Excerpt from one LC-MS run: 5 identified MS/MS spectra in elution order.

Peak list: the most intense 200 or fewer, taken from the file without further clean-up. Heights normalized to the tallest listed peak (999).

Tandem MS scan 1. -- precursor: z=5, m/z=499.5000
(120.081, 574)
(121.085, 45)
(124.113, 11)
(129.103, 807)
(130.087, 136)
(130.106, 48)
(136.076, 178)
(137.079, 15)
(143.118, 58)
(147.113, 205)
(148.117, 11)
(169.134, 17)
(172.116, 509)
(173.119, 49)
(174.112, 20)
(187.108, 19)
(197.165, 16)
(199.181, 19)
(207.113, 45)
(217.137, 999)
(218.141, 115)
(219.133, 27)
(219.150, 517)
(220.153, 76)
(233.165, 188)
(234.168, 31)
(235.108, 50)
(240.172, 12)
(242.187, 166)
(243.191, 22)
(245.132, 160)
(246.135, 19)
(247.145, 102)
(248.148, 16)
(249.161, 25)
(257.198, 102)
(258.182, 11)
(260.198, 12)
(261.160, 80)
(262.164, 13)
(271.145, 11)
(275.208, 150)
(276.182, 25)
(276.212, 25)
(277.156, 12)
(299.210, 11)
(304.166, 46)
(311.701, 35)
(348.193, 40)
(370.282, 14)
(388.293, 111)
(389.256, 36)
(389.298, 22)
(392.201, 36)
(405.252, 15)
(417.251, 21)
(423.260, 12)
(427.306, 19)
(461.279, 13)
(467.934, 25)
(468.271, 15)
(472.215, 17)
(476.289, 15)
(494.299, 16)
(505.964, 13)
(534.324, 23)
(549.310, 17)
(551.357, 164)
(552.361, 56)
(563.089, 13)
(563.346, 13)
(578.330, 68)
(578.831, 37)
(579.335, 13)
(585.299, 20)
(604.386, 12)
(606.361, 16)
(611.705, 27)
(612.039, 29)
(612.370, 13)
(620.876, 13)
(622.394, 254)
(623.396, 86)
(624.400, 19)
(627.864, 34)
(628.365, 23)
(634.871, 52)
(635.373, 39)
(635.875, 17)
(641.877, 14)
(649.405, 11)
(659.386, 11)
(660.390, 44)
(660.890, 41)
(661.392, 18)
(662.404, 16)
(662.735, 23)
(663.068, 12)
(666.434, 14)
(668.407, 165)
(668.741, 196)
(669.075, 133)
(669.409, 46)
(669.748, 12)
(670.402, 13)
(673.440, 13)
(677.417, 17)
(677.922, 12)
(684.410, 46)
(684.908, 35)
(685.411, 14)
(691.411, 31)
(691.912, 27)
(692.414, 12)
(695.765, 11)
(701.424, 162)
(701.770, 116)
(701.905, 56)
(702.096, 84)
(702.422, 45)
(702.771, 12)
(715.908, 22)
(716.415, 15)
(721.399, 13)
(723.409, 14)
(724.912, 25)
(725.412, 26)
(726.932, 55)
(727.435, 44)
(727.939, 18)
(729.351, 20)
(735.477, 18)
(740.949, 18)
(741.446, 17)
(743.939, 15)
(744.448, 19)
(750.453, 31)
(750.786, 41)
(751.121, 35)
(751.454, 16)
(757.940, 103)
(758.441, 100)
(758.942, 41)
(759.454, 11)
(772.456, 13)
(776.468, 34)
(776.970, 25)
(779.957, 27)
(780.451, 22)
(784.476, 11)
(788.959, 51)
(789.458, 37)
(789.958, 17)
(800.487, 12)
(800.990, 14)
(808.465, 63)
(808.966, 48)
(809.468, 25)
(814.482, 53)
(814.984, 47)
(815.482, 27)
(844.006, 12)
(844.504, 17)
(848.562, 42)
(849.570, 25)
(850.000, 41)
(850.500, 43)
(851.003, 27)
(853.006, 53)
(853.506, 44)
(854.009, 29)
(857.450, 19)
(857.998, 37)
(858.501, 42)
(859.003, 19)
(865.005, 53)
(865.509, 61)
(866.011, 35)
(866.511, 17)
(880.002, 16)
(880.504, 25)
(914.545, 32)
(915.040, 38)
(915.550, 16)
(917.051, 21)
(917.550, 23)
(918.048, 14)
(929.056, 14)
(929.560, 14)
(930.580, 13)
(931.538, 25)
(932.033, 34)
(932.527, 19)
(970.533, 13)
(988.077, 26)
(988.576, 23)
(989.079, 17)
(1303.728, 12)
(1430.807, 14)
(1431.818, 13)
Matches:
#1 MIFVGIKKKEERADLIAYLKK (0.99)
Chemical formula: C116H197N29O29S
Calculated monoisotopic mass: 2492.4553 Da
Fragment matches:
  120.08 Imm-F
  121.09 Imm-F isotope
  129.10 y1-H2O
  130.09 y1-NH3
  130.11 y1-H2O isotope
  136.08 Imm-Y
  137.08 Imm-Y isotope
  147.11 y1
  148.12 y1 isotope
  207.11 int. AY-CO
  217.14 a2
  218.14 a2 isotope
  219.15 int. FV-CO
  220.15 int. FV-CO isotope
  233.17 int. IF-CO
  234.17 int. IF-CO isotope
  235.11 int. AY
  242.19 int. IK
  243.19 int. IK isotope
  245.13 b2
  246.14 b2 isotope
  247.15 int. FV
  248.15 int. FV isotope
  249.16 int. YL-CO
  257.20 y2-H2O
  258.18 y2-NH3
  261.16 int. IF
  262.16 int. IF isotope
  275.21 y2
  276.18 y4++
  276.21 y2 isotope
  277.16 int. YL
  299.21 int. GIK
  304.17 int. FVG
  311.70 y5++
  348.19 int. IAY
  370.28 y3-H2O
  388.29 y3
  389.30 y3 isotope
  392.20 b3
  405.25 int. YLK
  417.25 int. IFVG
  427.31 int. GIKK
  461.28 int. LIAY
  472.22 int. ERAD
  476.29 int. AYLK
  534.32 y4-NH3
  549.31 b14+++
  551.36 y4
  552.36 y4 isotope
  611.71 y15+++
  612.04 y15+++ isotope
  612.37 y15+++ 2nd isotope
  622.39 y5
  623.40 y5 isotope
  624.40 y5 2nd isotope
  649.41 y16+++
  660.39 y11++
  660.89 y11++ isotope
  661.39 y11++ 2nd isotope
  668.41 y17+++
  668.74 y17+++ isotope
  669.08 y17+++ 2nd isotope
  669.41 y17+++ 3rd isotope
  701.42 y18+++
  715.91 y12-H2O++
  716.42 y12-H2O++ isotope
  724.91 y12++
  725.41 y12++ isotope
  735.48 y6
  750.45 y19+++
  750.79 y19+++ isotope
  751.12 y19+++ 2nd isotope
  751.45 y19+++ 3rd isotope
  779.96 y13-H2O++
  780.45 y13-H2O++ isotope
  788.96 y13++
  789.46 y13++ isotope
  789.96 y13++ 2nd isotope
  844.01 y14-H2O++
  844.50 y14-H2O++ isotope
  848.56 y7
  849.57 y7 isotope
  853.01 y14++
  853.51 y14++ isotope
  854.01 y14++ 2nd isotope
  880.00 b15++
  880.50 b15++ isotope
  917.05 y15++
  917.55 y15++ isotope
  918.05 y15++ 2nd isotope
  1430.81 y12-H2O
  1431.82 y12-H2O isotope

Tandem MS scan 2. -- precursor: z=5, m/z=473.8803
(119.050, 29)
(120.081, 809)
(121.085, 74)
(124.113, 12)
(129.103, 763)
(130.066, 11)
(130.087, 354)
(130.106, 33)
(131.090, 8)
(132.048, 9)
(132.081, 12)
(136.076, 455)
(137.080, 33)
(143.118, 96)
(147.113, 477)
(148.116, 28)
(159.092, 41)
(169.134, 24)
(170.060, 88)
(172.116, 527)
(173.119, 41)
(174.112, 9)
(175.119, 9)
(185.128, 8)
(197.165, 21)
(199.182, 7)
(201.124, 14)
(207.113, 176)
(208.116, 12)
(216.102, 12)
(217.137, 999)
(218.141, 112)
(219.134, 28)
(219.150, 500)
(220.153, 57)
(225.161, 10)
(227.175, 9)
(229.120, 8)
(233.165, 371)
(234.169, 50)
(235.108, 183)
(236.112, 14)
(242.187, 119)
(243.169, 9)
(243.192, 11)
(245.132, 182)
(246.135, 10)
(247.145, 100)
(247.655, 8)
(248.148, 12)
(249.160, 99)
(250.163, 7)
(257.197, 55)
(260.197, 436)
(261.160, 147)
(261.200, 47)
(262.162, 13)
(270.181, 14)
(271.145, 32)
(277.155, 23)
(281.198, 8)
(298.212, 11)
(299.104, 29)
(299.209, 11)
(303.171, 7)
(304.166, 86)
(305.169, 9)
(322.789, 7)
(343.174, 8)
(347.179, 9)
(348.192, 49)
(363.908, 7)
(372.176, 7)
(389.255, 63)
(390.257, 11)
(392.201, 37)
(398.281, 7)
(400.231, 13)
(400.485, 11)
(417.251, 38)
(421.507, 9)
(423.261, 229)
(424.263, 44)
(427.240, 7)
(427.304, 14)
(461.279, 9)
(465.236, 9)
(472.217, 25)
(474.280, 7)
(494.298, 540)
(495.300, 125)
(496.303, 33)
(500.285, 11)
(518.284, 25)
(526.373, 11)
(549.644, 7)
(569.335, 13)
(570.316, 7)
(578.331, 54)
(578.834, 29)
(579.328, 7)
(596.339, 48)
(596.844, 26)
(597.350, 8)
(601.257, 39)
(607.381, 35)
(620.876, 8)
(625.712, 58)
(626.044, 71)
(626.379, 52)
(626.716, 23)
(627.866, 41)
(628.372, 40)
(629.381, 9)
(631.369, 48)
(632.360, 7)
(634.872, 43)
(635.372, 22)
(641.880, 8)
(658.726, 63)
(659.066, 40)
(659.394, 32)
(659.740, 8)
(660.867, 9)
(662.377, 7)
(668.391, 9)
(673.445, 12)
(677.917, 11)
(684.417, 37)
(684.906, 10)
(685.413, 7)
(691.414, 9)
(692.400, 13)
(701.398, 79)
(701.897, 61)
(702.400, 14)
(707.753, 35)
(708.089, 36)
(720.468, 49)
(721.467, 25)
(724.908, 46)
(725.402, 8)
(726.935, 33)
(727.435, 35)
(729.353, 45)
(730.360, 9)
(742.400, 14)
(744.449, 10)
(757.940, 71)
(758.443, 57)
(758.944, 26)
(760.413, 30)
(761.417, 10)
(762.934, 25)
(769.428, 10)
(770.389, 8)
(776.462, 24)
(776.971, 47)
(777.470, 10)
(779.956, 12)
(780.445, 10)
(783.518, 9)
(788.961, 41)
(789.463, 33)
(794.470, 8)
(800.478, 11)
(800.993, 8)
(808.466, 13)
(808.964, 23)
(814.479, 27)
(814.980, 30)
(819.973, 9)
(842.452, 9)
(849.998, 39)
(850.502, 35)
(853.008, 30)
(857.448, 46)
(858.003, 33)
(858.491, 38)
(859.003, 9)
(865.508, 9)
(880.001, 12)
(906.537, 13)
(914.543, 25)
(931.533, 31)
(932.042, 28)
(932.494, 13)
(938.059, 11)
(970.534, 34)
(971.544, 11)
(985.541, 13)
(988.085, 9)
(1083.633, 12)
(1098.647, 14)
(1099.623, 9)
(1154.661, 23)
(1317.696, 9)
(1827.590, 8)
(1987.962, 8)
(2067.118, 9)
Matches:
#1 MIFVGIKKKEERADLIAYLK (0.99)
Chemical formula: C110H185N27O28S
Calculated monoisotopic mass: 2364.3603 Da
Fragment matches:
  120.08 Imm-F
  121.09 Imm-F isotope
  129.10 y1-H2O
  130.09 y1-NH3
  130.11 y1-H2O isotope
  131.09 y1-NH3 isotope
  136.08 Imm-Y
  137.08 Imm-Y isotope
  147.11 y1
  148.12 y1 isotope
  185.13 int. IA
  199.18 int. LI-CO
  201.12 int. DL-CO
  207.11 int. AY-CO
  208.12 int. AY-CO isotope
  217.14 a2
  218.14 a2 isotope
  219.15 int. FV-CO
  220.15 int. FV-CO isotope
  227.18 int. LI
  229.12 int. DL
  233.17 int. IF-CO
  234.17 int. IF-CO isotope
  235.11 int. AY
  236.11 int. AY isotope
  242.19 y2-H2O
  243.17 y2-NH3
  243.19 y2-H2O isotope
  245.13 b2
  246.14 b2 isotope
  247.15 int. FV
  247.66 y4++
  248.15 int. FV isotope
  249.16 int. YL-CO
  250.16 int. YL-CO isotope
  257.20 int. KK
  260.20 y2
  261.16 int. IF
  261.20 y2 isotope
  262.16 int. IF isotope
  270.18 int. VGI
  277.16 int. YL
  298.21 int. LIA
  299.21 int. GIK
  304.17 int. FVG
  305.17 int. FVG isotope
  343.17 int. RAD
  348.19 int. IAY
  392.20 b3
  417.25 int. IFVG
  423.26 y3
  424.26 y3 isotope
  427.30 int. GIKK
  461.28 int. LIAY
  472.22 int. ERAD
  494.30 y4
  495.30 y4 isotope
  496.30 y4 2nd isotope
  596.34 y10++
  596.84 y10++ isotope
  597.35 y10++ 2nd isotope
  607.38 y5
  625.71 y16+++
  626.04 y16+++ isotope
  626.38 y16+++ 2nd isotope
  626.72 y16+++ 3rd isotope
  658.73 y17+++
  659.07 y17+++ isotope
  659.39 y17+++ 2nd isotope
  660.87 y11++
  707.75 y18+++
  708.09 y18+++ isotope
  720.47 y6
  721.47 y6 isotope
  724.91 y12++
  779.96 y13-H2O++
  780.45 y13-NH3++
  788.96 y13++
  789.46 y13++ isotope
  853.01 y14++
  880.00 b15++
  906.54 y8
  938.06 y16++

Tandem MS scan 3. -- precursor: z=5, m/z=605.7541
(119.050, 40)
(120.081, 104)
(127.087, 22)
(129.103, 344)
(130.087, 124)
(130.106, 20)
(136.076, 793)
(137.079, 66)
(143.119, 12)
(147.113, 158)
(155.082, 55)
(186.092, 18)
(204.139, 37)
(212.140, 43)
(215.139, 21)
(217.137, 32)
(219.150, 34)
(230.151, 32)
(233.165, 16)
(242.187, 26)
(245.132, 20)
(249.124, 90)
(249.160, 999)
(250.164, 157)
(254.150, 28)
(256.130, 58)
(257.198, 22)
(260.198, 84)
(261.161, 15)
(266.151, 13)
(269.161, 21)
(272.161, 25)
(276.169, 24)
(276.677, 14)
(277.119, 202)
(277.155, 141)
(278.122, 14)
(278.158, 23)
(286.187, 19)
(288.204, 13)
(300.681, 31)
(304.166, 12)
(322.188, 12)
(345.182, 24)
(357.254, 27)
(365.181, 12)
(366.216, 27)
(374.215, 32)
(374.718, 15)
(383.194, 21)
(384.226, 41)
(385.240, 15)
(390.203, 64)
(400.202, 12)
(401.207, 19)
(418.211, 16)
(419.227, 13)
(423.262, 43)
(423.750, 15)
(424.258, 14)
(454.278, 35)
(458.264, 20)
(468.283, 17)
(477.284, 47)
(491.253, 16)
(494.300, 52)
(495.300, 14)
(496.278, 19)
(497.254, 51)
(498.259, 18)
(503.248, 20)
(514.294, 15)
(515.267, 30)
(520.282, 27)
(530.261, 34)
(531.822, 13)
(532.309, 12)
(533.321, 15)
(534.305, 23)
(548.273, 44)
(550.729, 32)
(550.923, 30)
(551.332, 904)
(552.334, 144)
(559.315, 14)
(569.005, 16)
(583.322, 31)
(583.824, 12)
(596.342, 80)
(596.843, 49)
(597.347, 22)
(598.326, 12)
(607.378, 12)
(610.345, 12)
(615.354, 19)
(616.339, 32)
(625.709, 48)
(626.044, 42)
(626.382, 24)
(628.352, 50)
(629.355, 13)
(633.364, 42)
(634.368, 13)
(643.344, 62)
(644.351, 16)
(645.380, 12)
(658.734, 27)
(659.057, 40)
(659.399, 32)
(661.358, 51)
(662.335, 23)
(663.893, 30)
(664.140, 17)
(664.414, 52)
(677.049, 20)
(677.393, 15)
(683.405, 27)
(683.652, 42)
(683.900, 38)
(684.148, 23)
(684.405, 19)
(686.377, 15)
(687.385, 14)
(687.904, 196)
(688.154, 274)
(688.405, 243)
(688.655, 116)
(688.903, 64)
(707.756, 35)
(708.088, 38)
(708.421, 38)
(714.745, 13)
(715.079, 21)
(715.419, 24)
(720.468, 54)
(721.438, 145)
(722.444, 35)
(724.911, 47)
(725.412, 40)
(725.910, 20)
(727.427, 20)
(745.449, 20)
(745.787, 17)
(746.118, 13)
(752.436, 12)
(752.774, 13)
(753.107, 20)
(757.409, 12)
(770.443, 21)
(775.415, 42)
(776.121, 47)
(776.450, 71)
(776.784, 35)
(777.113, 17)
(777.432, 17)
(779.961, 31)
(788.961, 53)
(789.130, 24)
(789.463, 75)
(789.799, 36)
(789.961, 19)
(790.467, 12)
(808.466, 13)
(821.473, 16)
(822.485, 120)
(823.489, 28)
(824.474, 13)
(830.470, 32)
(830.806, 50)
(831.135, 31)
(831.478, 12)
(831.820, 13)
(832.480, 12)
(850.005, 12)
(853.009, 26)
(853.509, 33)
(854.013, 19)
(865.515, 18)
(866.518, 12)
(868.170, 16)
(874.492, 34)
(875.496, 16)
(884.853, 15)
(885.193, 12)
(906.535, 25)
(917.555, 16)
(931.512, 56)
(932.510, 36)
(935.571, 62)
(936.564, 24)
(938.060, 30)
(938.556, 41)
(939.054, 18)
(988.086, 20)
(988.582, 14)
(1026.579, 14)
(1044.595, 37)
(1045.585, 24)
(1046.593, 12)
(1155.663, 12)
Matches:
#1 YIPGTKMIFVGIKKKEERADLIAYLK (0.99)
Chemical formula: C142H234N34O36S
Calculated monoisotopic mass: 3023.7246 Da
Fragment matches:
  120.08 Imm-F
  129.10 y1-H2O
  130.09 y1-NH3
  130.11 y1-H2O isotope
  136.08 Imm-Y
  137.08 Imm-Y isotope
  147.11 y1
  242.19 y2-H2O
  249.16 a2
  250.16 a2 isotope
  256.13 int. PGT
  260.20 y2
  277.16 b2
  278.16 b2 isotope
  304.17 int. FVG
  384.23 int. PGTK
  418.21 int. GTKM
  423.26 y3
  494.30 y4
  495.30 y4 isotope
  515.27 int. PGTKM
  531.82 y9++
  596.34 y10++
  596.84 y10++ isotope
  597.35 y10++ 2nd isotope
  607.38 y5
  625.71 y16+++
  626.04 y16+++ isotope
  626.38 y16+++ 2nd isotope
  628.35 int. PGTKMI
  629.36 int. PGTKMI isotope
  643.34 b6-NH3
  644.35 b6-NH3 isotope
  658.73 y17+++
  707.76 y18+++
  708.09 y18+++ isotope
  708.42 y18+++ 2nd isotope
  720.47 y6
  745.45 y19+++
  745.79 y19+++ isotope
  746.12 y19+++ 2nd isotope
  779.96 b14-H2O++
  789.13 y20+++
  865.52 y22+++
  868.17 b23+++
  906.54 y8
  938.06 y16++
  938.56 y16++ isotope
  939.05 y16++ 2nd isotope

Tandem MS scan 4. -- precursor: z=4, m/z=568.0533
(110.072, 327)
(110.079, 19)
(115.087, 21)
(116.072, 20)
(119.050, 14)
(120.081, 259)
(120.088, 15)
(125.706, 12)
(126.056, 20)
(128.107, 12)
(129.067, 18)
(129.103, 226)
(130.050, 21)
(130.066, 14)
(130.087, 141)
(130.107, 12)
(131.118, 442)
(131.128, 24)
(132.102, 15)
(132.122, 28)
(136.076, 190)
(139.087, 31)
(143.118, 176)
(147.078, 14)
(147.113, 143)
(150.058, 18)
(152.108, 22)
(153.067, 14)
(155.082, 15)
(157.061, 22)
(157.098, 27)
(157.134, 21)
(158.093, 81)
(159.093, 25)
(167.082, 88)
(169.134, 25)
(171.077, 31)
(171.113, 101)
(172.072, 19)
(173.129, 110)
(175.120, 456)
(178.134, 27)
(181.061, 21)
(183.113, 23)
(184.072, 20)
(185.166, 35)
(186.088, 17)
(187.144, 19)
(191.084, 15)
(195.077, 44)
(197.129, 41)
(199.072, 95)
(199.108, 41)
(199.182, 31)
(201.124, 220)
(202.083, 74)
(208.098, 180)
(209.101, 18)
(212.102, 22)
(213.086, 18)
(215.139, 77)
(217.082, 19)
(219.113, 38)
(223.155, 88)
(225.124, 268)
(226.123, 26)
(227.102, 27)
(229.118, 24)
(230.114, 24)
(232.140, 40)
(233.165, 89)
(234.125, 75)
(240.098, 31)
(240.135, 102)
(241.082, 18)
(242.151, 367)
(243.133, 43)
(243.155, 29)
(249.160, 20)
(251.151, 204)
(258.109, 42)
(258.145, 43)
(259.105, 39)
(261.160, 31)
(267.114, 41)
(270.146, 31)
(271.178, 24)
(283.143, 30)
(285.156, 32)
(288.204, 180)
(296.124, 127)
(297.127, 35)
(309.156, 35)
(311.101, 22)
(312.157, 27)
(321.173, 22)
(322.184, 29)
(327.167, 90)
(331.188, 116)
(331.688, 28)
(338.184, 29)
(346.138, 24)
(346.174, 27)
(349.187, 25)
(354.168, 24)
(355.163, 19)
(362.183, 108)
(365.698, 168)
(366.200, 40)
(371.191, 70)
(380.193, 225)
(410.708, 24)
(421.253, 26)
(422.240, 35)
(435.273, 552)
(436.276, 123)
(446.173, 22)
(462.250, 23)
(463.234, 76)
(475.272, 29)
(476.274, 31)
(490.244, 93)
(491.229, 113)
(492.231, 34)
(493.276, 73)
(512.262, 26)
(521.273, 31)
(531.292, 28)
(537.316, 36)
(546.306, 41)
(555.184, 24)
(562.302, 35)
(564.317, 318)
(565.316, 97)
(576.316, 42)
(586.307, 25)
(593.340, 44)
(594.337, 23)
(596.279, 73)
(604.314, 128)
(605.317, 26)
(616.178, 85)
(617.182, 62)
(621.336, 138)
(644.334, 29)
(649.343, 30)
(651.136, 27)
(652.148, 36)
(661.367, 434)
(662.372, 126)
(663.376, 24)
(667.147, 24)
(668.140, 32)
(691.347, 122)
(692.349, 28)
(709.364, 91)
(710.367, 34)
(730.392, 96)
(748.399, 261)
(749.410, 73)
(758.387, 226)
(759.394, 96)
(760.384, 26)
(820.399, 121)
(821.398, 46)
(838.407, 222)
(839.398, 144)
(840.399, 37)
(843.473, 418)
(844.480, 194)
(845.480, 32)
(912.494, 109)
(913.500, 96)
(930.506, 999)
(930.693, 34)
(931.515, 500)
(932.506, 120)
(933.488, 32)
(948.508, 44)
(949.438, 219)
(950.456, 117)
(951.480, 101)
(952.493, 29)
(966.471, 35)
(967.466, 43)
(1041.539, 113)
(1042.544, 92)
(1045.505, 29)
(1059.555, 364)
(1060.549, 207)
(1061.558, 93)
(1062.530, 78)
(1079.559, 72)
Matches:
#1 LQELHLSSNGLESLSPEFLR (0.99)
Chemical formula: C100H161N27O33
Calculated monoisotopic mass: 2268.1750 Da
Fragment matches:
  110.07 Imm-H
  120.08 Imm-F
  143.12 int. GL-CO
  158.09 y1-NH3
  171.11 int. GL
  172.07 int. NG
  173.13 int. LS-CO
  175.12 y1
  183.11 int. LS-H2O
  184.07 int. SN-H2O
  199.07 int. ES-H2O
  199.11 int. PE-CO
  201.12 int. LS
  202.08 int. SN
  215.14 int. EL-CO
  217.08 int. ES
  223.16 int. LH-CO
  225.12 b2-NH3
  227.10 int. PE
  230.11 int. QE-CO
  233.17 int. FL-CO
  240.10 int. QE-H2O
  242.15 b2
  243.13 int. EL
  243.16 b2 isotope
  251.15 int. LH
  258.11 int. QE
  259.11 int. SNG
  261.16 int. FL
  271.18 y2-NH3
  285.16 int. NGL
  288.20 y2
  322.18 y5-H2O++
  331.19 y5++
  331.69 y5++ isotope
  338.18 int. HLS
  346.14 int. SSNG
  354.17 b3-NH3
  362.18 int. ELH-H2O
  365.70 y6-H2O++
  366.20 y6-H2O++ isotope
  371.19 b3
  380.19 int. ELH
  422.24 y7-H2O++
  435.27 y3
  436.28 y3 isotope
  493.28 int. ELHL
  546.31 y4-H2O
  564.32 y4
  565.32 y4 isotope
  593.34 a5
  604.31 b5-NH3
  605.32 b5-NH3 isotope
  621.34 b5
  661.37 y5
  662.37 y5 isotope
  663.38 y5 2nd isotope
  730.39 y6-H2O
  748.40 y6
  843.47 y7-H2O
  844.48 y7-H2O isotope
  845.48 y7-H2O 2nd isotope
  930.51 y8-H2O
  931.52 y8-H2O isotope
  948.51 y8
  1059.56 y9-H2O
  1062.53 b10-NH3
  1079.56 b10

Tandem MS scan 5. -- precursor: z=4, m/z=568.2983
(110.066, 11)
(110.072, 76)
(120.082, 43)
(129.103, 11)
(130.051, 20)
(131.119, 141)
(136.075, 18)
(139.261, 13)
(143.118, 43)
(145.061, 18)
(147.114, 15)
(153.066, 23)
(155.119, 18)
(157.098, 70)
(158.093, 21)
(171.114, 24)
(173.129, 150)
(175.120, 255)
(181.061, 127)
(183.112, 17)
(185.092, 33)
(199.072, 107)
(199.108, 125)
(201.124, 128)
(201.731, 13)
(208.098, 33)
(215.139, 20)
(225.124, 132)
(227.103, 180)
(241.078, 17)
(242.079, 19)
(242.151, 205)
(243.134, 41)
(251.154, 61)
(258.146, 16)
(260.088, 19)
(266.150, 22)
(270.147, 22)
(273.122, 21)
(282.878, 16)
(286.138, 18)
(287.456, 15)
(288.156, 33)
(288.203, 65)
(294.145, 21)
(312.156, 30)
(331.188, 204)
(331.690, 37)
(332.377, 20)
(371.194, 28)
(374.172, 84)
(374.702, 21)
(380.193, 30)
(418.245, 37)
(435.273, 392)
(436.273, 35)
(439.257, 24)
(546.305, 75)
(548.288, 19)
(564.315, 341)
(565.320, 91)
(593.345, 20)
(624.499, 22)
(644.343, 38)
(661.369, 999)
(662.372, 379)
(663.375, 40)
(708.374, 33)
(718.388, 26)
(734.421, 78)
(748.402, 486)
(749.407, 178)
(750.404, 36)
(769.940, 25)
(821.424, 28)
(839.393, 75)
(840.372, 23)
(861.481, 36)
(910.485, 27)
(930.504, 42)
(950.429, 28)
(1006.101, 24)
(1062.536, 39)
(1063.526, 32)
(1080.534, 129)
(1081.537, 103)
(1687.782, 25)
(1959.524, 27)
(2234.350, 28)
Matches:
#1 LQELHLSSN(+0.98)GLESLSPEFLR (0.99)
Chemical formula: C100H160N26O34
Calculated monoisotopic mass: 2269.1590 Da
Fragment matches:
  110.07 Imm-H
  120.08 Imm-F
  143.12 int. GL-CO
  157.10 int. SP-CO
  158.09 y1-NH3
  171.11 int. GL
  173.13 int. LS-CO
  175.12 y1
  183.11 int. LS-H2O
  185.09 int. SP
  199.11 int. PE-CO
  201.12 int. LS
  215.14 int. EL-CO
  225.12 b2-NH3
  227.10 int. PE
  242.08 int. SN(+0.98)G-H2O
  242.15 b2
  243.13 int. EL
  260.09 int. SN(+0.98)G
  270.15 int. LSS-H2O
  286.14 int. N(+0.98)GL
  288.16 int. LSS
  288.20 y2
  331.19 y5++
  331.69 y5++ isotope
  371.19 b3
  374.17 int. PEF
  374.70 y6++
  380.19 int. ELH
  418.25 y3-NH3
  435.27 y3
  436.27 y3 isotope
  546.31 y4-H2O
  564.32 y4
  565.32 y4 isotope
  644.34 y5-NH3
  661.37 y5
  662.37 y5 isotope
  663.38 y5 2nd isotope
  734.42 b6
  748.40 y6
  749.41 y6 isotope
  750.40 y6 2nd isotope
  861.48 y7
  930.50 y8-H2O
  1080.53 b10
  1081.54 b10 isotope

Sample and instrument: The sample under study is from Homo sapiens. Digestion: trypsin. Ions fragmented via HCD.